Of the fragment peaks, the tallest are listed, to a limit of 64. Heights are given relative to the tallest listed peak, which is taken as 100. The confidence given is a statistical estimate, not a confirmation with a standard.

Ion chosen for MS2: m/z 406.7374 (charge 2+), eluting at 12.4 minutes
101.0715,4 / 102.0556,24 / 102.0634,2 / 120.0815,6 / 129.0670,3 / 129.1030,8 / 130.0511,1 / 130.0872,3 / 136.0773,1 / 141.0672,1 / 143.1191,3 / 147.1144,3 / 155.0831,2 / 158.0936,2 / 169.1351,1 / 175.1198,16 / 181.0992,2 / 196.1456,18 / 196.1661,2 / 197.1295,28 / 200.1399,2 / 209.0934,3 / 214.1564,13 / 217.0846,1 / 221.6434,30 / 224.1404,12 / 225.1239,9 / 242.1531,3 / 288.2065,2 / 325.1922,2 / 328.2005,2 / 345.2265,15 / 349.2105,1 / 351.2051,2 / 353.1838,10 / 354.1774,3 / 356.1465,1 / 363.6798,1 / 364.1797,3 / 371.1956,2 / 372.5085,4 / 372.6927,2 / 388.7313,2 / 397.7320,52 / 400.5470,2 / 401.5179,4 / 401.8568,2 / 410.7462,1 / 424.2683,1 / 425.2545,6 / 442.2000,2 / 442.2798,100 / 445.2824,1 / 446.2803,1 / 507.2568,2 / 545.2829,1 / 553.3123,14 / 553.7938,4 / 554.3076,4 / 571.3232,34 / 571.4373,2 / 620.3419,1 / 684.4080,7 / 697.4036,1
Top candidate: QLEPGIR, near certain
Modified residues: none
Elemental formula: C35H61N11O11
Bond coverage: 6 of 6
From protein: Thioredoxin (C3Y92_06075, A0A4P6HI54)
Residues: 85-91
Neutral mass: 811.460 Da
Residues whose order the peaks leave open: none
Peak annotations:
101.0715,4 [a1] / 102.0556,24 [immonium E] / 102.0634,2 [?] / 120.0815,6 [?] / 129.0670,3 [?] / 129.1030,8 [?] / 130.0511,1 [?] / 130.0872,3 [?] / 136.0773,1 [?] / 141.0672,1 [?] / 143.1191,3 [?] / 147.1144,3 [?] / 155.0831,2 [internal-PG] / 158.0936,2 [y1-NH3] / 169.1351,1 [?] / 175.1198,16 [y1] / 181.0992,2 [?] / 196.1456,18 [?] / 196.1661,2 [?] / 197.1295,28 [?] / 200.1399,2 [?] / 209.0934,3 [?] / 214.1564,13 [a2] / 217.0846,1 [?] / 221.6434,30 [y4²⁺] / 224.1404,12 [b2-H2O] / 225.1239,9 [b2-NH3] / 242.1531,3 [b2] / 288.2065,2 [y2] / 325.1922,2 [?] / 328.2005,2 [y3-NH3] / 345.2265,15 [y3] / 349.2105,1 [?] / 351.2051,2 [?] / 353.1838,10 [b3-H2O] / 354.1774,3 [?] / 356.1465,1 [?] / 363.6798,1 [?] / 364.1797,3 [?] / 371.1956,2 [b3] / 372.5085,4 [?] / 372.6927,2 [?] / 388.7313,2 [?] / 397.7320,52 [parent-H2O²⁺] / 400.5470,2 [?] / 401.5179,4 [?] / 401.8568,2 [?] / 410.7462,1 [?] / 424.2683,1 [y4-H2O] / 425.2545,6 [y4-NH3] / 442.2000,2 [?] / 442.2798,100 [y4] / 445.2824,1 [?] / 446.2803,1 [?] / 507.2568,2 [b5-H2O] / 545.2829,1 [?] / 553.3123,14 [y5-H2O] / 553.7938,4 [?] / 554.3076,4 [?] / 571.3232,34 [y5] / 571.4373,2 [?] / 620.3419,1 [b6-H2O] / 684.4080,7 [y6] / 697.4036,1 [?]

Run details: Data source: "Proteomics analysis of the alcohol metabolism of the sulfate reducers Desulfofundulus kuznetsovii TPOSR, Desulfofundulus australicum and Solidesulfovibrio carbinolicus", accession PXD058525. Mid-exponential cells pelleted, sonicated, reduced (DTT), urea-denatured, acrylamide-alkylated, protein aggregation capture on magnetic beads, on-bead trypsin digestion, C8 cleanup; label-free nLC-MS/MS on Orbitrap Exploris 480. Recorded for this sample: material: cells; genotype: wild type; treatment: electron donor: ethanol; dose: 20 mM; medium: sulfate basal medium with cobalt and vitamin B12; time: mid-exponential phase. Digest: trypsin. The instrument in this experiment was Orbitrap Exploris 480; ions were fragmented by HCD.